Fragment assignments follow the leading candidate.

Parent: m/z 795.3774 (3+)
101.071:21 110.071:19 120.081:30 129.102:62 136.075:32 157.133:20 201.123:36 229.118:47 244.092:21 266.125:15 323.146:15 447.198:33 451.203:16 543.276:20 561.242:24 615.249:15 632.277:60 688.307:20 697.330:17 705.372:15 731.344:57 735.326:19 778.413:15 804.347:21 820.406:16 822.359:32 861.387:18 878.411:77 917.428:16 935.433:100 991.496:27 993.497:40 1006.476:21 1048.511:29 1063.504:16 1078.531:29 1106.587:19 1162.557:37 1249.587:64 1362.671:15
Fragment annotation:
* 935.43 = b9
* 878.41 = y7
* 632.28 = y5
* 731.34 = y6
* 201.12 = int SL
* 447.20 = y3
* 822.36 = b8
* 136.08 = Y immonium
* 120.08 = F immonium
* 1078.53 = y9
* 991.50 = y8
* 561.24 = y4
* 101.07 = Q immonium
* 244.09 = int DQ
* 1006.48 = b10
* 804.35 = b8-18
* 688.31 = b14-18(2+)
* 735.33 = b7
* 110.07 = H immonium
* 861.39 = y7-17
* 917.43 = b9-18
* 451.20 = int ANHQ
* 1063.50 = b11
* 615.25 = y5-17
* 266.13 = int HQ
* 323.15 = int ANH
Proposed peptides: {"GEYKGEASLAGDQSLFVANHQY": "99%"}
PTMs: none; Elemental formula: C105H154N28O36; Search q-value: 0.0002; From protein: Fructose-bisphosphate aldolase (LOC116288771, A0A6P8H7K2); Residues: 338-359; Precursor neutral mass: 2383.110 Da

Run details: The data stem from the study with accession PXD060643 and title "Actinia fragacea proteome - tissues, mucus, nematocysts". Sample source (organism): Actinia fragacea. Recorded for this sample: material: nematocysts; extract: SDT buffer protein extract, trypsin digest. The digesting enzyme was trypsin. Recorded on Q Exactive HF.